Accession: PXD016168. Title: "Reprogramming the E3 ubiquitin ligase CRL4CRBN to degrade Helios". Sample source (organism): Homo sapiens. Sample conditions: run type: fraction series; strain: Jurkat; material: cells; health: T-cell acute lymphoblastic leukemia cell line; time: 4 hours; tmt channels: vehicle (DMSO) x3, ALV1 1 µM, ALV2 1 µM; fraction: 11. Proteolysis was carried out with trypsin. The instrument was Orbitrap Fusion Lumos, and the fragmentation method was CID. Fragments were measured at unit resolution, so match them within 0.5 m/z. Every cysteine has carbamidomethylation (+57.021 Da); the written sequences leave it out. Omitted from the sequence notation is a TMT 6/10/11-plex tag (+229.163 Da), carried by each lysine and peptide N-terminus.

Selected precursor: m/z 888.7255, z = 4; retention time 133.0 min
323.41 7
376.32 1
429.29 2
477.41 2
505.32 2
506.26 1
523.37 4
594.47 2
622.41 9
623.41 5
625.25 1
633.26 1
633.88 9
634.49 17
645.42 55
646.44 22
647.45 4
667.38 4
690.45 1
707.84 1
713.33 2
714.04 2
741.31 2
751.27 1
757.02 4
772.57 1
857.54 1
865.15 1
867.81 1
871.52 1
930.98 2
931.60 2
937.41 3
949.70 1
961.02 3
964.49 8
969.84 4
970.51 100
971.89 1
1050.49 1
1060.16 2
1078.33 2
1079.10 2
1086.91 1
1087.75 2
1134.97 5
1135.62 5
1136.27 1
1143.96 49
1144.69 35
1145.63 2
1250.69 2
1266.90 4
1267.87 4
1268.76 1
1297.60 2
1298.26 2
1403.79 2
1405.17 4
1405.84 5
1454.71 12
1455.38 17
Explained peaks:
m/z 645.42: y4
m/z 323.41: y4^2
m/z 1266.90: y10
m/z 1405.17: b25^2
m/z 1454.71: b26^2
m/z 622.41: b4-H2O
m/z 970.51: a7
m/z 1143.96: b20^2 or y20^2
m/z 623.41: b4-H2O iso1
m/z 646.44: y4 iso1
m/z 1267.87: y10 iso1
Assignment: DSAHLMNGPISQTTSQTSSIPPLSQVPATK (90%)
Modifications: only the fixed ones | Chemical formula: C147[13C]8H257N39[15N]2O51S | Calculated monoisotopic mass: 3550.8707 Da | Mass error: +0.6 ppm | Explained intensity: 60% | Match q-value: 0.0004 | Species: Homo sapiens | Neutral mass: 3550.873 Da